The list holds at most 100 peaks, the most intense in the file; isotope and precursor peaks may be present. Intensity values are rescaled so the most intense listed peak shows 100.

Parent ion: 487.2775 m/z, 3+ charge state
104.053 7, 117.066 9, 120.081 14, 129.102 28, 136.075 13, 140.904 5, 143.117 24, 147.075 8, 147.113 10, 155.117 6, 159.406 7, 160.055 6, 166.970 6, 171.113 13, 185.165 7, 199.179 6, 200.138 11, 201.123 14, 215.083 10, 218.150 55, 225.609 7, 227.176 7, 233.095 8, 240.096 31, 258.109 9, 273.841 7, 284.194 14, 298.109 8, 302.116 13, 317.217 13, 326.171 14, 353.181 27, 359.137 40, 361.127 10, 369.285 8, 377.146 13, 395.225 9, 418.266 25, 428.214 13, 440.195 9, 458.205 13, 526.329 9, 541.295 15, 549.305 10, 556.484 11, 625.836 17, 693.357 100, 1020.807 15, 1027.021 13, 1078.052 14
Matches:
1. EQLLGLIGSMTVAK	almost certain
Mods: none
Chemical formula: C64H114N16O20S
Calculated monoisotopic mass: 1458.8116 Da
Precursor error: -0.6 ppm
Bond coverage: 8 of 13
Precursor neutral mass: 1458.811 Da
Order not fixed by the main ion series: E1-Q2, L3-G5, G8-S9
Fragment annotation: 104.053 (immonium M) | 129.102 (y1-H2O) | 143.117 (int(LG-CO)) | 147.113 (y1) | 171.113 (int(LG)) | 199.179 (int(LL-CO)) | 200.138 (y2-H2O) | 201.123 (y2-NH3) | 215.083 (int(MT-H2O)) | 218.150 (y2) | 227.176 (int(LL)) | 233.095 (int(MT)) | 240.096 (b2-H2O) | 258.109 (b2) | 284.194 (int(LLG)) | 317.217 (y3) | 353.181 (b3-H2O) | 377.146 (int(GSMT)) | 418.266 (y4) | 541.295 (b5) | 549.305 (y5) | 693.357 (y7)

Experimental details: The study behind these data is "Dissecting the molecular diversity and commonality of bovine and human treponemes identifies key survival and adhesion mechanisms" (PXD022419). Cell pellets lysed in SDS/DTT with heating and sonication, FASP digestion with trypsin, desalted; nanoLC on a 50 cm C18 column with a 90 min gradient; Q Exactive data-dependent top-10 HCD. Sample details: material: cell pellet. Proteolytic enzyme: trypsin. Data were collected on Q Exactive.